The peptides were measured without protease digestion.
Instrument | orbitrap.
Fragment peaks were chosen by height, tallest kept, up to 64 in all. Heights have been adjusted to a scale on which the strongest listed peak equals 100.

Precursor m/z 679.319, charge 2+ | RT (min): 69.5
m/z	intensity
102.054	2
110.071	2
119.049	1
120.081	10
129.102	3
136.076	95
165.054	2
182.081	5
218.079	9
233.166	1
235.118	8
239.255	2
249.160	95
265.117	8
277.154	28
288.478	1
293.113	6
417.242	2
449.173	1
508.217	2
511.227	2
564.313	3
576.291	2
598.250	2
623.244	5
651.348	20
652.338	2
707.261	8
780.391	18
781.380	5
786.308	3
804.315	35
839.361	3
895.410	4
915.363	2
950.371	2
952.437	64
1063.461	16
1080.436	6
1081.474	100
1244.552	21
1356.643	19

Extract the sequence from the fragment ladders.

The precursor ion (m/z 679.319, charge 2+) has a neutral mass of 1356.623 Da.

y series read C-terminus first; origin at water plus a proton (19.018):
y? 417.242: +398.224 = a stretch of undetermined residues
y? 564.313: +147.071 = F
y? 651.348: +87.035 = S
y? 780.391: +129.043 = E
y? 895.410: +115.019 = D
y? 952.437: +57.027 = G
y? 1081.474: +129.037 = E
y? 1244.552: +163.078 = Y
Beyond the last y ion, up to the whole peptide (MH+): 113.08 = L/I

These singly charged ions give only part of the sequence: LYEGDESF<gap 398.224>. L is written for L/I.

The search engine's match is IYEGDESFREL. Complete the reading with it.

Gap 398.224 -> REL (398.228)
Whole peptide: calculated 1356.620 Da, measured 1356.623.

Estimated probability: 99%
Ions assigned:
- 417.242: y3
- 564.313: y4
- 651.348: y5
- 780.391: y6
- 895.410: y7
- 952.437: y8
- 1081.474: y9
- 1244.552: y10
- 277.154: b2
- 1063.461: y9-H2O
- 249.160: a2
- 265.117: int. YE-CO
- 293.113: int. YE
- 102.054: Imm-E
- 120.081: Imm-F
- 136.076: Imm-Y